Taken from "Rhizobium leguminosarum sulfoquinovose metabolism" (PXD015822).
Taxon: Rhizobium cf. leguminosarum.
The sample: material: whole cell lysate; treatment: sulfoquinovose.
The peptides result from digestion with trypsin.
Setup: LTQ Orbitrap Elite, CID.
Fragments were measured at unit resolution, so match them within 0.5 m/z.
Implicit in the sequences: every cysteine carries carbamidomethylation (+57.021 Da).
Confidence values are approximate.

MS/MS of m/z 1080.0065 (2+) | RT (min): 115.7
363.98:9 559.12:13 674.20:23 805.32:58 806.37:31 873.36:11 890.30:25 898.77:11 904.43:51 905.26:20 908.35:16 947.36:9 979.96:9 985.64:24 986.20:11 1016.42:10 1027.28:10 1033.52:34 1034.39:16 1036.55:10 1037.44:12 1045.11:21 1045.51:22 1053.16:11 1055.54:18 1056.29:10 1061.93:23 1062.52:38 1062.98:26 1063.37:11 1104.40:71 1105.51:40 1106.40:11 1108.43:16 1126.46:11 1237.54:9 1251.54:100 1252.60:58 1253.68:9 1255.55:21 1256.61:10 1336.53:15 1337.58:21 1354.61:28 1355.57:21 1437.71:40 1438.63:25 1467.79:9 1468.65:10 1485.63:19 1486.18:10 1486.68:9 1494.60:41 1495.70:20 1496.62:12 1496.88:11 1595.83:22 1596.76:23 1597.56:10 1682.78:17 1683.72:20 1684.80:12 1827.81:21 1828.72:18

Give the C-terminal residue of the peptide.
Lysine (K)

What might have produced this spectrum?
TFDLSTGWFAEVMDNIGQK
Confidence in the match: 99%

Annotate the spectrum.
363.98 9 none
559.12 13 none
674.20 23 y6
805.32 58 y7
806.37 31 y7 M+1
873.36 11 none
890.30 25 b8-H2O
898.77 11 none
904.43 51 y8
905.26 20 y8 M+1
908.35 16 b8
947.36 9 none
979.96 9 none
985.64 24 none
986.20 11 none
1016.42 10 y9-NH3
1027.28 10 none
1033.52 34 y9
1034.39 16 y9 M+1
1036.55 10 none
1037.44 12 b9-H2O
1045.11 21 none
1045.51 22 none
1053.16 11 none
1055.54 18 b9
1056.29 10 none
1061.93 23 none
1062.52 38 none
1062.98 26 none
1063.37 11 none
1104.40 71 y10
1105.51 40 y10 M+1
1106.40 11 none
1108.43 16 b10-H2O
1126.46 11 b10
1237.54 9 b11-H2O
1251.54 100 y11
1252.60 58 y11 M+1
1253.68 9 none
1255.55 21 b11
1256.61 10 b11 M+1
1336.53 15 b12-H2O
1337.58 21 none
1354.61 28 b12
1355.57 21 b12 M+1
1437.71 40 y12
1438.63 25 y12 M+1
1467.79 9 none
1468.65 10 none
1485.63 19 b13
1486.18 10 none
1486.68 9 none
1494.60 41 y13
1495.70 20 y13 M+1
1496.62 12 none
1496.88 11 none
1595.83 22 y14
1596.76 23 y14 M+1
1597.56 10 none
1682.78 17 y15
1683.72 20 y15 M+1
1684.80 12 none
1827.81 21 b16
1828.72 18 b16 M+1

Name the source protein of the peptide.
Pyrophosphate--fructose 6-phosphate 1-phosphotransferase (pfp, A0A7Y2W6N2, Rhizobium laguerreae), residues 381 to 399 (other genes whose proteins hold it: 1).

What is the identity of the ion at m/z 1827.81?
The peak at m/z 1827.81 belongs to b16, i.e. the first 16 residues (TFDLSTGWFAEVMDNI), charge 1+.

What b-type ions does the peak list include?
b8, b9, b10, b11, b12, b13 and b16.

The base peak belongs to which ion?
At m/z 1251.54: y11, corresponding to the last 11 residues (FAEVMDNIGQK), charge 1+.